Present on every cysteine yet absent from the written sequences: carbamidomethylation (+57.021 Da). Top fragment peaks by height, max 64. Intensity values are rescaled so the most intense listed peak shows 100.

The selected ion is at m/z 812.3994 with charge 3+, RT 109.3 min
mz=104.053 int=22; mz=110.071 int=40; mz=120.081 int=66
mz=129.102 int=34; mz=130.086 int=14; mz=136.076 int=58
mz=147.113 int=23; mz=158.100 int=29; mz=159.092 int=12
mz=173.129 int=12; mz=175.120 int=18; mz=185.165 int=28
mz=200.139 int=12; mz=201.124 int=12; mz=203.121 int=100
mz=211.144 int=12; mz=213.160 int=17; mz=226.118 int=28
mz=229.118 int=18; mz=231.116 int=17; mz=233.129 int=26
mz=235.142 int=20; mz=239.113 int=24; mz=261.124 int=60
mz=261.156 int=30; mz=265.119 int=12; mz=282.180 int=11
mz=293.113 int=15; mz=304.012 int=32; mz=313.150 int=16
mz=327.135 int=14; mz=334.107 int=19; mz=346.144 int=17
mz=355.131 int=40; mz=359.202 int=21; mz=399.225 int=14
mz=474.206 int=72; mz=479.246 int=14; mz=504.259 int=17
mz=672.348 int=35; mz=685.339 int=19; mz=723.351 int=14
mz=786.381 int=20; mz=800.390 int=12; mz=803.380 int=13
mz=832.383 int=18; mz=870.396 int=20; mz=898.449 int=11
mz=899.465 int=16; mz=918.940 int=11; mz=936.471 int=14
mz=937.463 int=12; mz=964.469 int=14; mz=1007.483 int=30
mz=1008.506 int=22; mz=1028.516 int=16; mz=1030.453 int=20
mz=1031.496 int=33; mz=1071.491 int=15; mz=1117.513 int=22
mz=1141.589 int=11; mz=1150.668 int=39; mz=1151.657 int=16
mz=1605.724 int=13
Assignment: YPIPQSISTAEQLHFDDQFAK
Assignment confidence: very likely
Modified residues: none | Calculated mass: 2434.1805 Da | Precursor error: -1.7 ppm | Explained intensity: 28% | Cleavages seen: 5 of 20 | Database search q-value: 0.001 | Measured neutral mass: 2434.176 Da
Fragment ions: 120.081 [imm F] | 261.124 [b2] | 136.076 [imm Y] | 110.071 [imm H] | 129.102 [y1-H2O] | 1031.496 [y18²⁺] | 233.129 [a2] | 147.113 [y1] | 870.396 [y7] | 313.150 [internal PQS] | 130.086 [y1-NH3] | 201.124 [y2-NH3] | 200.139 [y2-H2O] | 918.940 [y16²⁺]
Likely interfering peptide: HTIGFYLDGEYLELTHNATSR, 3+, precursor 813.06. Ions: 175.120 [y1] | 239.113 [b2] | 685.339 [y6] | 786.381 [y7] | 899.465 [y8] | 1028.516 [y9] | 1141.589 [y10]

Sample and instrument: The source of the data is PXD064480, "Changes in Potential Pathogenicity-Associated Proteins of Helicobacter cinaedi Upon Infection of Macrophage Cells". Derived from Helicobacter cinaedi CCUG 18818 = ATCC BAA-847. The sample: strain: ATCC BAA-847. For digestion, trypsin was used. Data were collected on Q Exactive HF.